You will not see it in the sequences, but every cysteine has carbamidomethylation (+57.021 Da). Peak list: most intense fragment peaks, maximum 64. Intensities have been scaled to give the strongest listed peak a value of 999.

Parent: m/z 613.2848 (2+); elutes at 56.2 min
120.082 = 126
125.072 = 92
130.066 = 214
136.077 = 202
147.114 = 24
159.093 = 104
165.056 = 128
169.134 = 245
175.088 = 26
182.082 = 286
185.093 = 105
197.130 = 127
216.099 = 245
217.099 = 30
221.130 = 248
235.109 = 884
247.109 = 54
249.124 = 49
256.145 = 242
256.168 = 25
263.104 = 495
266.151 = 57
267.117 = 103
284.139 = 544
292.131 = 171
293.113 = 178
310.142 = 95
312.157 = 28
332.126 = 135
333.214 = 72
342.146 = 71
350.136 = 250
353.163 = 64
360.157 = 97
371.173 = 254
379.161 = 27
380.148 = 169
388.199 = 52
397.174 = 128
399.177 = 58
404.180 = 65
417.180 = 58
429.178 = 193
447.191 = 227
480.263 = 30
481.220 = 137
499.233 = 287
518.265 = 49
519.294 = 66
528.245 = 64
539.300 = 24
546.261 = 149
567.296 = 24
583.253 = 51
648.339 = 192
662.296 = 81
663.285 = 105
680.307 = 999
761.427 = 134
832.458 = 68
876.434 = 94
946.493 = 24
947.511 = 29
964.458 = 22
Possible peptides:
  DFSPVPWSQY, probability 99%
Mods: none
Monoisotopic mass: 1224.5451 Da
Precursor error: +8.1 ppm
Intensity explained: 77%
Source protein: Protein phosphatase methylesterase 1 (PPME1, Q9Y570)
Position in protein: 40-49
Order not shown by the fragments: D1-F2
Ion assignments:
m/z 120.08: F immonium
m/z 136.08: Y immonium
m/z 159.09: W immonium
m/z 169.13: internal-PV-CO
m/z 182.08: y1
m/z 185.09: internal-SP
m/z 197.13: internal-PV
m/z 216.10: internal-SQ
m/z 235.11: a2
m/z 256.15: internal-PW-CO
m/z 263.10: b2
m/z 284.14: internal-PW
m/z 292.13: y2-H2O
m/z 293.11: y2-NH3
m/z 310.14: y2
m/z 332.13: b3-H2O
m/z 350.14: b3
m/z 353.16: internal-PWS-H2O
m/z 371.17: internal-PWS
m/z 379.16: y3-H2O
m/z 380.15: y3-NH3
m/z 397.17: y3
m/z 429.18: b4-H2O
m/z 447.19: b4
m/z 480.26: internal-PVPW
m/z 499.23: internal-PWSQ
m/z 518.27: a5
m/z 528.25: b5-H2O
m/z 546.26: b5
m/z 567.30: internal-PVPWS
m/z 583.25: y4
m/z 662.30: y5-H2O
m/z 663.29: y5-NH3
m/z 680.31: y5
m/z 876.43: y7

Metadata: Source organism: Homo sapiens. Peptides were fragmented with HCD.